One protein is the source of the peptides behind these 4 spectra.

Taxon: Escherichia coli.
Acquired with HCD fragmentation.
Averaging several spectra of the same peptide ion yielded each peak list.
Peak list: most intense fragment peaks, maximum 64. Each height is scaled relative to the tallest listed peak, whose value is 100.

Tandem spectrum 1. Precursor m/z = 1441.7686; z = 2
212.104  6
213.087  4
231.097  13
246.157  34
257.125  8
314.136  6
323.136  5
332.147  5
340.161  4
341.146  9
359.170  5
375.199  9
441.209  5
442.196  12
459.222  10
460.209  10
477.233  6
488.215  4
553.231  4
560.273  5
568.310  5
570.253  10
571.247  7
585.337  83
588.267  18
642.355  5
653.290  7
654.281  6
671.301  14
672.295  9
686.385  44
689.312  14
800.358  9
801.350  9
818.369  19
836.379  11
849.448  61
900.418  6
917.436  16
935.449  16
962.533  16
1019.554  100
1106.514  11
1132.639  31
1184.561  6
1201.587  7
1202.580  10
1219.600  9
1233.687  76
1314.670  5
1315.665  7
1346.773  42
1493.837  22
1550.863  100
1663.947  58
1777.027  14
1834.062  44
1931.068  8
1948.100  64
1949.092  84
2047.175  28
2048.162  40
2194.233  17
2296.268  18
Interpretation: TETQQTFVNGLLGFITLGIYTPLEAR [very strong]
Matched peaks: y2 +AR = 246.157, y3 +E = 375.199, y5 +PL = 585.337, y6 +T = 686.385, y7 +Y = 849.448, y8 +I = 962.533, y9 +G = 1019.554, y10 +L = 1132.639, y11 +T = 1233.687, y12 +I = 1346.773, y13 +F = 1493.837, y14 +G = 1550.863, y15 +L = 1663.947, y16 +L = 1777.027, y17 +G = 1834.062, y18 +N = 1948.100, y19 +V = 2047.175, y20 +F = 2194.233, b2 +TE = 231.097, b3 +T = 332.147, b4 +Q = 460.209, b5 +Q = 588.267, b6 +T = 689.312, b7 +F = 836.379, b8 +V = 935.449, b10 +NG = 1106.514, b11 +L = 1219.600, y5-NH3 = 568.310, y18-NH3 = 1931.068, b2-H2O = 213.087, b3-H2O = 314.136, b4-H2O = 442.196, b5-H2O = 570.253, b6-H2O = 671.301, b7-H2O = 818.369, b8-H2O = 917.436, b11-H2O = 1201.587, b11-NH3 = 1202.580, b12-H2O = 1314.670, b12-NH3 = 1315.665, a5 = 560.273, QQ internal = 257.125, TQQT internal = 459.222, b5-H2O 13C = 571.247, b6-H2O 13C = 672.295, y18 13C = 1949.092, y19 13C = 2048.162

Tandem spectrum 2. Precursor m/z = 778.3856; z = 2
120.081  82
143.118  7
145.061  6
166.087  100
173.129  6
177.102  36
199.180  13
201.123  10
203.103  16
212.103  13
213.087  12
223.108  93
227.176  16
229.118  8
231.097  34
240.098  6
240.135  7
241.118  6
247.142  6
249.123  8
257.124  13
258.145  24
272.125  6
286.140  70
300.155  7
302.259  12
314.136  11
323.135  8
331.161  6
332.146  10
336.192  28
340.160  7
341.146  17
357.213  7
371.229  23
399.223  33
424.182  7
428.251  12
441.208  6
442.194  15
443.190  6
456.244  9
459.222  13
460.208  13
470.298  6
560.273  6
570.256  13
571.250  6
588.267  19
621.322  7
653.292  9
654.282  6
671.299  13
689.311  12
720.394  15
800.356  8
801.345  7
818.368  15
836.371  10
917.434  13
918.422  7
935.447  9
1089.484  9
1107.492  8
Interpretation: TETQQTFVN(deam)GLLGF [very strong]
Matched peaks: y1 +F = 166.087, y2 +G = 223.108, y3 +L = 336.192, y6 +N(deam)GL = 621.322, y7 +V = 720.394, b2 +TE = 231.097, b3 +T = 332.146, b4 +Q = 460.208, b5 +Q = 588.267, b6 +T = 689.311, b8 +FV = 935.447, b10 +N(deam)G = 1107.492, b2-H2O = 213.087, b3-H2O = 314.136, b4-H2O = 442.194, b5-H2O = 570.256, b6-H2O = 671.299, b7-H2O = 818.368, b8-H2O = 917.434, b8-NH3 = 918.422, b10-H2O = 1089.484, a2 = 203.103, a5 = 560.273, LL-CO internal = 199.180, LL internal = 227.176, FV internal = 247.142, TF internal = 249.123, QQ internal = 257.124, VN(deam)G internal = 272.125, N(deam)GL internal = 286.140, N(deam)GLL internal = 399.223, TQQT internal = 459.222, F immonium = 120.081, b4-H2O 13C = 443.190, b5-H2O 13C = 571.250

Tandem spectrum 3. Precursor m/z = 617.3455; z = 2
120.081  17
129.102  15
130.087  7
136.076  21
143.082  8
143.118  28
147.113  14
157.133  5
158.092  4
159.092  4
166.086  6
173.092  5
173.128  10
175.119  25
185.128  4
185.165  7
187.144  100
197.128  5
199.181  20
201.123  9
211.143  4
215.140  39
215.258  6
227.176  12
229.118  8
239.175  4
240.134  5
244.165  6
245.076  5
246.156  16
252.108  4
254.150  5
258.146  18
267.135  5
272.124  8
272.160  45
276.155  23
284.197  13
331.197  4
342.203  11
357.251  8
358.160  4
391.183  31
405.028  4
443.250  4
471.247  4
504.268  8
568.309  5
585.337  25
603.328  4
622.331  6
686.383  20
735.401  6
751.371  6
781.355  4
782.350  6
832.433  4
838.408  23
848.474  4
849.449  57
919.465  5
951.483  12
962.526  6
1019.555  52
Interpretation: TLGIYTPLEAR [very strong]
Matched peaks: y1 +R = 175.119, y2 +A = 246.156, y5 +PLE = 585.337, y6 +T = 686.383, y7 +Y = 849.449, y8 +I = 962.526, y9 +G = 1019.555, b2 +TL = 215.140, b3 +G = 272.160, y1-NH3 = 158.092, y5-NH3 = 568.309, b2-H2O = 197.128, b3-H2O = 254.150, a2 = 187.144, a3 = 244.165, PL internal = 211.143, LGI internal = 284.197, Y immonium = 136.076

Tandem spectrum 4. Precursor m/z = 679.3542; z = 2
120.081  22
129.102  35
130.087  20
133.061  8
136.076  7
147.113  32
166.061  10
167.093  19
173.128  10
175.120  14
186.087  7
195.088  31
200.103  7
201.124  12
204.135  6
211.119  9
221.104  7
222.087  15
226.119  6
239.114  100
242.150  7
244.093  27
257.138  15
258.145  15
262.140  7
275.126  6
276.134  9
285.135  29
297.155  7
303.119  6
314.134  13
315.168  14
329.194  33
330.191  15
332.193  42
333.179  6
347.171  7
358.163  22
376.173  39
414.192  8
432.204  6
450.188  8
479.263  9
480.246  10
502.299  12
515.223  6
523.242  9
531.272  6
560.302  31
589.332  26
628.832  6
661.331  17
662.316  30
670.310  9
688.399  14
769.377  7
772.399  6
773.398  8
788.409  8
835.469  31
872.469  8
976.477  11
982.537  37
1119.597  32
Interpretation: THHFFVSGIGQK [very strong]
Matched peaks: y1 +K = 147.113, y3 +GQ = 332.193, y5 +GI = 502.299, y6 +S = 589.332, y7 +V = 688.399, y8 +F = 835.469, y9 +F = 982.537, y10 +H = 1119.597, y10^2+ = 560.302, y11^2+ +H = 628.832, b2 +TH = 239.114, b3 +H = 376.173, b4 +F = 523.242, b5 +F = 670.310, b6 +V = 769.377, y1-H2O = 129.102, y1-NH3 = 130.087, y2-NH3 = 258.145, y3-NH3 = 315.168, b2-H2O = 221.104, b3-H2O = 358.163, a2 = 211.119, GQ internal = 186.087, HF-CO internal = 257.138, HH internal = 275.126, HF internal = 285.135, HFF internal = 432.204, HFFV internal = 531.272, F immonium = 120.081

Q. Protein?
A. Prophage lipoprotein Bor homolog (borD, P77330).

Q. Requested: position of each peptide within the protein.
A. THHFFVSGIGQK (38-49), TETQQTFVNGLLGF (67-80), TETQQTFVNGLLGFITLGIYTPLEAR (67-92), TLGIYTPLEAR (82-92).

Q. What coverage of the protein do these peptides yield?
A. Coverage 39% (38/97 residues).